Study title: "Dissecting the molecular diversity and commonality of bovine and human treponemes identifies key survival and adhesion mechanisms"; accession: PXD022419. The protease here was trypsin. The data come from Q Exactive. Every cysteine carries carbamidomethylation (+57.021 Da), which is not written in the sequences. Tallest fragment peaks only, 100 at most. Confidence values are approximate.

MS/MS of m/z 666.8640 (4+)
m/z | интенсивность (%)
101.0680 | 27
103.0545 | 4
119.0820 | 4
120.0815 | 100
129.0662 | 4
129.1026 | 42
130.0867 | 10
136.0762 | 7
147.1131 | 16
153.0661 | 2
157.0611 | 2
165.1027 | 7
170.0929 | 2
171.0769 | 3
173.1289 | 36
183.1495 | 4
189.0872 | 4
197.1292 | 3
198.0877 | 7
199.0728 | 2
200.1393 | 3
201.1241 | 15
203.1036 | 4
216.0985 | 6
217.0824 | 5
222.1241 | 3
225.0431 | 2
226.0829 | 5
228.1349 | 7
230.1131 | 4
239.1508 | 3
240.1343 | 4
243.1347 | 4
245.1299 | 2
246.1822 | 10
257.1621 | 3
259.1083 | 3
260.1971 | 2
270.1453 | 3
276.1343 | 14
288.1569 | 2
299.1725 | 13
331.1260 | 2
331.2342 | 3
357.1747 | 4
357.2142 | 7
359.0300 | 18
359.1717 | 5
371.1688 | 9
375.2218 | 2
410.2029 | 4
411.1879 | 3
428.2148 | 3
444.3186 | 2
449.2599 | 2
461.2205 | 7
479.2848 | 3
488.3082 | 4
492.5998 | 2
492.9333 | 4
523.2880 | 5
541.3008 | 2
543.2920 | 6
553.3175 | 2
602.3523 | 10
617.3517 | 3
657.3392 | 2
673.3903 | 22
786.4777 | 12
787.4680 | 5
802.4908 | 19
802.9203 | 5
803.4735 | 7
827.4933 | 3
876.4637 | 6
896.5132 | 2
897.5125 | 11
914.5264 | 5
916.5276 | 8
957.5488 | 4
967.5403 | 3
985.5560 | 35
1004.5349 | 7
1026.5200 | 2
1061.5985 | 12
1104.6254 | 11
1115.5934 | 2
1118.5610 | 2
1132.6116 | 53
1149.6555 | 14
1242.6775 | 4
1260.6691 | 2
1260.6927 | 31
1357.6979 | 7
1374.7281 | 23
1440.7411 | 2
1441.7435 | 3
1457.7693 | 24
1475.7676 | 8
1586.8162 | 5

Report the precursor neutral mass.
2663.427 Da, i.e. (m/z − 1.00728) × 4.

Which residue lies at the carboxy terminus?
K, lysine.

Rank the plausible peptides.
KQFGRPISAFQNTQFQLANLEVK (prob. 99%)

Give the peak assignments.
Imm-F (120.0815) | y(1)-H2O (129.1026) | y(1)-NH3 (130.0867) | y(1) (147.1131) | int IS-CO (173.1289) | int NT-H2O (198.0877) | int NL-CO (200.1393) | int IS (201.1241) | int NT (216.0985) | b(4)-H2O(2+) (222.1241) | int NL (228.1349) | int TQ (230.1131) | b(2)-H2O (239.1508) | b(2)-NH3 (240.1343) | int LE (243.1347) | y(2) (246.1822) | b(2) (257.1621) | int QF (276.1343) | int LAN (299.1725) | int NLE (357.1747) | y(3)-H2O (357.2142) | y(3) (375.2218) | int ANLE (428.2148) | y(8)-NH3(2+) (449.2599) | y(4) (488.3082) | b(13)(3+) (492.5998) | y(5) (602.3523) | b(5) (617.3517) | y(6) (673.3903) | y(7) (786.4777) | b(7) (827.4933) | b(8)-H2O (896.5132) | y(8)-NH3 (897.5125) | b(8) (914.5264) | b(9)-H2O (967.5403) | b(9) (985.5560) | y(9) (1061.5985) | b(10)-NH3 (1115.5934) | b(10) (1132.6116) | b(11)-H2O (1242.6775) | b(11) (1260.6927) | b(12)-NH3 (1357.6979) | b(12) (1374.7281) | b(13)-H2O (1457.7693) | b(13) (1475.7676) | b(14)-NH3 (1586.8162)

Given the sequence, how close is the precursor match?
The deviation from the calculated m/z of 666.8619 is +3.2 ppm.

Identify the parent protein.
Cyclohex-1-ene-1-carbonyl-CoA dehydrogenase (bcd, A0A0B7GY05, Treponema phagedenis), residues 271 to 293.

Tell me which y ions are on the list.
y1, y2, y3, y4, y5, y6, y7 and y9.